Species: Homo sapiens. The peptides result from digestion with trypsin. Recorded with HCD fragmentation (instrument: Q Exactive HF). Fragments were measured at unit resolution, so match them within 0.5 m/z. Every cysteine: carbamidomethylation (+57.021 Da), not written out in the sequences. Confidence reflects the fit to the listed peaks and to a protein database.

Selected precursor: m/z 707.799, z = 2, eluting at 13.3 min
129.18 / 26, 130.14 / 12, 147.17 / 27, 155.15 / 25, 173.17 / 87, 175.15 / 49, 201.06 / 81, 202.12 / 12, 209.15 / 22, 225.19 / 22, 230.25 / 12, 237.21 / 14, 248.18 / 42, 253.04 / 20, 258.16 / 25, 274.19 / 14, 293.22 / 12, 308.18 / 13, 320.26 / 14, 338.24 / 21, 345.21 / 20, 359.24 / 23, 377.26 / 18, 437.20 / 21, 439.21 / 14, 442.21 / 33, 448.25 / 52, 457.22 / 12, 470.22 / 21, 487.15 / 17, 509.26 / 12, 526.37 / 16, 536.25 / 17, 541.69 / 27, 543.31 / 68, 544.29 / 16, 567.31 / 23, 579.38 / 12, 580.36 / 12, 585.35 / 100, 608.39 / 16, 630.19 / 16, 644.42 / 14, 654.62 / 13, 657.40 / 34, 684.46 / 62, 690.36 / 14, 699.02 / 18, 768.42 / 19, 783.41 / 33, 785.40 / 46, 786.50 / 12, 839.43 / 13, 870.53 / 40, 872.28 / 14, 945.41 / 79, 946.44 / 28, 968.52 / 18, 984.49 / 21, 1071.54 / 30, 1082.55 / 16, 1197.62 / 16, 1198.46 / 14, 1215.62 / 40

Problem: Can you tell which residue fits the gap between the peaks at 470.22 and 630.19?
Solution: For a gap of 159.97, the match is cysteine (C) with carbamidomethylation, with residue mass 160.03.

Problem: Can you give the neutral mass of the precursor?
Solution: In daltons, 1413.583, from (m/z − 1.00728) × 2.

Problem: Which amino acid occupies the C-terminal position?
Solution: R (arginine).

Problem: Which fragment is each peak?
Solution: 175.15 y1, 274.19 y2, 345.21 y3, 470.22 b4, 541.69 y9²⁺, 543.31 y5, 544.29 y5 iso1, 630.19 b5, 657.40 y6, 699.02 precursor-H2O²⁺, 768.42 y7-NH3, 785.40 y7, 786.50 y7 iso1, 872.28 b7, 945.41 y8, 946.44 y8 iso1, 1082.55 y9, 1197.62 y10, 1198.46 y10 iso1

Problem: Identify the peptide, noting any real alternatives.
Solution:
1. GCDHCQNPTAVR: 99%

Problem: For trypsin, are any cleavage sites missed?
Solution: It has none.

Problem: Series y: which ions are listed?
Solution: y1, y2, y3, y5, y6, y7, y8, y9 and y10.

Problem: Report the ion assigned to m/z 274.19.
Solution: You are looking at y2 at m/z 274.19, which corresponds to the last 2 residues (VR), charge 1+.